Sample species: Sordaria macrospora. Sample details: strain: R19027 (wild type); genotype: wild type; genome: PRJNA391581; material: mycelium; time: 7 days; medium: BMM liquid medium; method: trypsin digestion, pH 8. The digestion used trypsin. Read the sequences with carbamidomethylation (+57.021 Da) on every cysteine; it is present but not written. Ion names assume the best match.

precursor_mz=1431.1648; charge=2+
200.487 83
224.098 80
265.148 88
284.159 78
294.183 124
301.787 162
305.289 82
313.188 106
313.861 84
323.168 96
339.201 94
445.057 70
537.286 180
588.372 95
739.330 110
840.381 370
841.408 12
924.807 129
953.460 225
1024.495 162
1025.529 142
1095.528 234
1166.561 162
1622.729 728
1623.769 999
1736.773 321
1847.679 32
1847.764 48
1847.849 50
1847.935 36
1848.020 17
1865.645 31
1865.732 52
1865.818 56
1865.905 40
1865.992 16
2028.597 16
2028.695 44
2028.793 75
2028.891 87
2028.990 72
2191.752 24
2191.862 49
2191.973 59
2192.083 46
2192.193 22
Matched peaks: 294.183 -> y2; 537.286 -> y4; 739.330 -> y6; 840.381 -> y7; 953.460 -> y8; 1024.495 -> y9; 1095.528 -> y10; 1166.561 -> y11; 1622.729 -> y15; 1736.773 -> y16; 1865.818 -> y17; 2028.891 -> y18; 2191.973 -> y19; 1847.849 -> y17-H2O; 224.098 -> b3-H2O; 323.168 -> b4-H2O; 284.159 -> internal PSV
First choice: GPSVLSEYYENPEETAAALTSDGWFK, highly likely, 90%
Molecular formula: C129H185N29O45; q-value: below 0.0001; From protein: AMP-dependent synthetase/ligase domain-containing protein (SMACR_01764, A0A8S9A0U6); Organism: Sordaria macrospora